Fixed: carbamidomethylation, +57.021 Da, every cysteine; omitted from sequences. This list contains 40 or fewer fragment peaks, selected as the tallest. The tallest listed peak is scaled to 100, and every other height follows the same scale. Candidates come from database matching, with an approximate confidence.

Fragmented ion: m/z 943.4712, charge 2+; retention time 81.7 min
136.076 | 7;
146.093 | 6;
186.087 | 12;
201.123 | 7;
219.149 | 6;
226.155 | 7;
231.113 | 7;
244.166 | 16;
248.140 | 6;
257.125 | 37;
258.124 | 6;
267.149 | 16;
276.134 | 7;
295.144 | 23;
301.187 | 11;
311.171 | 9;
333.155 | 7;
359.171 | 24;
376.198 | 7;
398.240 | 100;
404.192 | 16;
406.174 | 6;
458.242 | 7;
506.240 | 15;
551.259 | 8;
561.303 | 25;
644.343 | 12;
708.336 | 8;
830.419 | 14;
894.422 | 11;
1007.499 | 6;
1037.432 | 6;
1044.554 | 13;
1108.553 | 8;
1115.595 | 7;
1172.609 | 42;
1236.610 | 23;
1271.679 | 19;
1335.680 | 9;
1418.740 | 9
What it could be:
#1 AGQFFVGATLWM[Oxidation]YPGPK (99%)
Modified residues: oxidation on M12
Calculated monoisotopic mass: 1884.9233 Da
Precursor mass error: +2.4 ppm
Explained intensity: 83%
Bond coverage: 12 of 16
Neutral mass: 1884.928 Da
Identified fragments:
m/z 136.076: imm(Y)
m/z 186.087: int GQ
m/z 226.155: y2-H2O
m/z 244.166: y2
m/z 248.140: int QF-CO
m/z 257.125: b3
m/z 267.149: int FF-CO
m/z 276.134: int QF
m/z 295.144: int FF
m/z 301.187: y3
m/z 333.155: int GQF
m/z 376.198: a4
m/z 398.240: y4
m/z 404.192: b4
m/z 551.259: b5
m/z 561.303: y5
m/z 644.343: y6-CH4SO
m/z 708.336: y6
m/z 830.419: y7-CH4SO
m/z 894.422: y7
m/z 1007.499: y8
m/z 1044.554: y9-CH4SO
m/z 1108.553: y9
m/z 1115.595: y10-CH4SO
m/z 1172.609: y11-CH4SO
m/z 1236.610: y11
m/z 1271.679: y12-CH4SO
m/z 1335.680: y12
m/z 1418.740: y13-CH4SO

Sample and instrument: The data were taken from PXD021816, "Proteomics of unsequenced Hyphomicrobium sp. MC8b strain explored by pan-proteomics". The sample is from Hyphomicrobium sp. MC8b. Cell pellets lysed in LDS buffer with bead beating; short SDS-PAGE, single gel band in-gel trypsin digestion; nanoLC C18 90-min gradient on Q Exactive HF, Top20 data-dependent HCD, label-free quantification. Recorded for this sample: strain: MC8b; material: cells; medium: mineral minimal medium; time: exponential phase; genome: PRJEB40967. Digestion was done with trypsin. Data were collected on Q Exactive HF.